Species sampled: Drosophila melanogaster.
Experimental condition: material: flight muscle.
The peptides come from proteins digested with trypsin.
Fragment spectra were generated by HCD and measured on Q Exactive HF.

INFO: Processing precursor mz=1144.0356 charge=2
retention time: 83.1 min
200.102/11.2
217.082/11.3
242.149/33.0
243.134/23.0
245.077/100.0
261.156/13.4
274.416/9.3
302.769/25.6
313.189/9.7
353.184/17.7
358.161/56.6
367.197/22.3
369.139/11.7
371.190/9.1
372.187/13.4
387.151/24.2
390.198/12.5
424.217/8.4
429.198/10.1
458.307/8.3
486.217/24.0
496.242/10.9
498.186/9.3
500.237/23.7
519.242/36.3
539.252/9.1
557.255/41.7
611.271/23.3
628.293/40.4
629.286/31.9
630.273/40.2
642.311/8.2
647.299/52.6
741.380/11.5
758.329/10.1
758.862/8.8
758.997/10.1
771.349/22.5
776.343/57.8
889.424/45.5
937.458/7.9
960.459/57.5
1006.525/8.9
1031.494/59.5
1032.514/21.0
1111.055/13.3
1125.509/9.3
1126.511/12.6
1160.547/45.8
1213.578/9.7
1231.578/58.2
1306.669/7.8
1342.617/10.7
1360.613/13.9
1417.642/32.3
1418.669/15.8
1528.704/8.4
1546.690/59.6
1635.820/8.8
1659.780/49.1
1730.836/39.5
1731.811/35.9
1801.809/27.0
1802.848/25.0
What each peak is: {"261.16": "y2 +NK", "390.20": "y3 +E", "519.24": "y4 +E", "647.30": "y5 +Q", "776.34": "y6 +E", "889.42": "y7 +L", "960.46": "y8 +A", "1031.49": "y9 +A", "1160.55": "y10 +E", "1231.58": "y11 +A", "1360.61": "y12 +E", "1546.69": "y13 +E(+57.02)", "1659.78": "y14 +L", "245.08": "b2 +DE", "358.16": "b3 +L", "486.22": "b4 +Q", "557.26": "b5 +A", "628.29": "b6 +A", "741.38": "b7 +L", "372.19": "y3-18", "629.29": "y5-18", "630.27": "y5-17", "758.33": "y6-18", "1213.58": "y11-18", "1342.62": "y12-18", "539.25": "b5-18", "611.27": "b6-17", "217.08": "a2", "200.10": "int QA", "242.15": "int LQ", "243.13": "int EL", "313.19": "int LQA", "353.18": "int ELQ-18", "369.14": "int E(+57.02)EA-18", "371.19": "int ELQ", "387.15": "int E(+57.02)EA", "429.20": "int LE(+57.02)E", "500.24": "int ALE(+57.02)E"}
First choice: DELQAALE(+57.02)EAEAALEQEENK, 0.45; alternatively DELQAALEE(+57.02)AEAALEQEENK, 0.30
The fragments leave the site open.
Precursor neutral mass: 2286.057 Da